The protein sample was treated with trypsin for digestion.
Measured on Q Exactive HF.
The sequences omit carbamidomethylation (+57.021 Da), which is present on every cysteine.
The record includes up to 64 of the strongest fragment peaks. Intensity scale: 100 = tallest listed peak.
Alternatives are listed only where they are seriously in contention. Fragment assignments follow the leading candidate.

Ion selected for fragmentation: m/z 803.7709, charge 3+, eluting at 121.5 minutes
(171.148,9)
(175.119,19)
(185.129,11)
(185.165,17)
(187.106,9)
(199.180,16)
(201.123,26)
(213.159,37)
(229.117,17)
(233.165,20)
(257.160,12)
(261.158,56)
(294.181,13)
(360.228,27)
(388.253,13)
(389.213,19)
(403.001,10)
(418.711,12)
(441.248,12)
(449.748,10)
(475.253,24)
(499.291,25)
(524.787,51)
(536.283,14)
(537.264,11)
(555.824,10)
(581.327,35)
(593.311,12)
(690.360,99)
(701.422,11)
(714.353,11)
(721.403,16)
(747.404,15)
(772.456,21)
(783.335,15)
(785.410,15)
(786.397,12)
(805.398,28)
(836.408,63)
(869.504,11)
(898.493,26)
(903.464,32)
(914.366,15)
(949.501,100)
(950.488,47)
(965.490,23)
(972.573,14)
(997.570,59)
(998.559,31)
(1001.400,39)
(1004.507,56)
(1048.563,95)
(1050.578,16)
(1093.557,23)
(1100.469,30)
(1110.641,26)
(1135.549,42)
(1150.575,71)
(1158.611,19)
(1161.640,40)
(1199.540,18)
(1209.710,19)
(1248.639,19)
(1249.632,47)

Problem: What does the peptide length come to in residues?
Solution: 22 residues in total.

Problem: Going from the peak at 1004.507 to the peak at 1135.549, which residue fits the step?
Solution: The spacing of 131.042 matches methionine (M), whose residue mass is 131.040.

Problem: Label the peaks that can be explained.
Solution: 185.165 (internal VI-CO), 201.123 (internal TV), 213.159 (internal VI), 229.117 (internal LD), 257.160 (y2-H2O), 389.213 (y4), 418.711 (b7++), 475.253 (b8++), 524.787 (b9++), 536.283 (y5), 581.327 (b10++), 593.311 (y6), 690.360 (y7), 836.408 (b7), 903.464 (y9), 949.501 (b8), 1004.507 (y10), 1048.563 (b9), 1135.549 (y11), 1161.640 (b10), 1248.639 (y12)

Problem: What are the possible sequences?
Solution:
1) HVIEELDLVLLMTVNPGFGGQK, 90%

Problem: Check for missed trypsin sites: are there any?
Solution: There are none.